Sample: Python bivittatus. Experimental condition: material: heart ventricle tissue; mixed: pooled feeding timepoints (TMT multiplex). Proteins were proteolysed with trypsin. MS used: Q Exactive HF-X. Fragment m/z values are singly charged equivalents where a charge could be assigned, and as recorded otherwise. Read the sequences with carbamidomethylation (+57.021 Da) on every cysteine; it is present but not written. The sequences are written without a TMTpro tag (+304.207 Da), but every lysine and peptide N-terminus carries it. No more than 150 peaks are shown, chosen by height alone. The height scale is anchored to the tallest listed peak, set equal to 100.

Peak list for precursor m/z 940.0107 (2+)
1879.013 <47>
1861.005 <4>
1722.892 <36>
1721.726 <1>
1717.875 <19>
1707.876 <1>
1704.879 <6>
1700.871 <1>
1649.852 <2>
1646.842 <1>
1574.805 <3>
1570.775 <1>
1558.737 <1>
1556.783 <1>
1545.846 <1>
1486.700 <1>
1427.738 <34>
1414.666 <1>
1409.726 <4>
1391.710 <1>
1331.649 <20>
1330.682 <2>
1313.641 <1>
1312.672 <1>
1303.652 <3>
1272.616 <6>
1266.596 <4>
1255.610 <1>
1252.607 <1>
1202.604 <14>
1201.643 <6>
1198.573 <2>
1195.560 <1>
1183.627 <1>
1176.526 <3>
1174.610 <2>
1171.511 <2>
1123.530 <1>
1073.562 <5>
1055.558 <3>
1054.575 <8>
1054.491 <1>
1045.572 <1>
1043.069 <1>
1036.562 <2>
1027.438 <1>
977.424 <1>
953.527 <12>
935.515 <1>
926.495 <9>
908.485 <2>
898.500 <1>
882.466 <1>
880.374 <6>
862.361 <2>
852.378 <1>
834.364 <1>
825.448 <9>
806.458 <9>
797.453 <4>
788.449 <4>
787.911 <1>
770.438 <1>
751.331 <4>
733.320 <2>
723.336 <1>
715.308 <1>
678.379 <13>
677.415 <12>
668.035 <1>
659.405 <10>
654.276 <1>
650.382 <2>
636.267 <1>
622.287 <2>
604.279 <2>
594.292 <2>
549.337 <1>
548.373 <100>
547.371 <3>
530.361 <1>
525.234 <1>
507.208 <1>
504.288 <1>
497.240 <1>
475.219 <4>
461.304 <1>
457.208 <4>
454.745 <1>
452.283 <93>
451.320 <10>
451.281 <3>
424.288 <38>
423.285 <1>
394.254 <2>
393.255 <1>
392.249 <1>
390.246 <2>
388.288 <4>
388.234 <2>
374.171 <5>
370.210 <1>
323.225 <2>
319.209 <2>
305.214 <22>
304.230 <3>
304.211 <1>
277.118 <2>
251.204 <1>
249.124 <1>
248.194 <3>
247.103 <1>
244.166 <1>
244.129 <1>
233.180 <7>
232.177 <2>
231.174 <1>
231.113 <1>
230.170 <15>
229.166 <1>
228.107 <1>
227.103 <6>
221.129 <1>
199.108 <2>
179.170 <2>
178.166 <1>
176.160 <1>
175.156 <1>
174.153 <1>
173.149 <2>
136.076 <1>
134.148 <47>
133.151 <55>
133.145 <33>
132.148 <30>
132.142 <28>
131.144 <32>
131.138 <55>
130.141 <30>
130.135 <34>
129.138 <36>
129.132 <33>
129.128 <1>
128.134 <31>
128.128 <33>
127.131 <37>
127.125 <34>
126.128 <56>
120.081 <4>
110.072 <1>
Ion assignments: [(451.320, "y1 +K"), (548.373, "y2 +P"), (677.415, "y3 +E"), (806.458, "y4 +E"), (953.527, "y5 +F"), (1054.575, "y6 +T"), (1201.643, "y7 +F"), (1330.682, "y8 +E"), (1427.738, "y9 +P"), (452.283, "b1 +F"), (549.337, "b2 +P"), (678.379, "b3 +E"), (825.448, "b4 +F"), (926.495, "b5 +T"), (1073.562, "b6 +F"), (1202.604, "b7 +E"), (1331.649, "b8 +E"), (530.361, "y2-18"), (659.405, "y3-18"), (788.449, "y4-18"), (935.515, "y5-18"), (1036.562, "y6-18"), (1183.627, "y7-18"), (1312.672, "y8-18"), (1409.726, "y9-18"), (908.485, "b5-18"), (1055.558, "b6-18"), (1313.641, "b8-18"), (424.288, "a1"), (650.382, "a3"), (797.453, "a4"), (898.500, "a5"), (1045.572, "a6"), (1174.610, "a7"), (1303.652, "a8"), (1879.013, "parent"), (199.108, "internal-PE-28"), (221.129, "internal-FT-28"), (227.103, "internal-PE"), (231.113, "internal-FT-18"), (249.124, "internal-FT"), (277.118, "internal-EF"), (374.171, "internal-PEF"), (475.219, "internal-PEFT"), (507.208, "internal-TFEE"), (525.234, "internal-EFTF"), (622.287, "internal-PEFTF"), (751.331, "internal-PEFTFE"), (120.081, "immonium F"), (305.214, "whole tag"), (126.128, "tag reporter"), (127.125, "tag reporter"), (127.131, "tag reporter"), (128.128, "tag reporter"), (128.134, "tag reporter"), (129.128, "tag reporter"), (129.132, "tag reporter"), (129.138, "tag reporter"), (130.135, "tag reporter"), (130.141, "tag reporter"), (131.138, "tag reporter"), (131.144, "tag reporter"), (132.142, "tag reporter"), (132.148, "tag reporter"), (133.145, "tag reporter"), (133.151, "tag reporter"), (134.148, "tag reporter"), (228.107, "internal-PE iso1")]
What it could be:
#1 FPEFTFEEPK 99%
PTMs: only the fixed ones; Cleavages seen: 9 of 9; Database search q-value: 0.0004; From protein: ATP synthase-coupling factor 6, mitochondrial (ATP5PF, A0A9F2QYF5); Position in protein: 92-101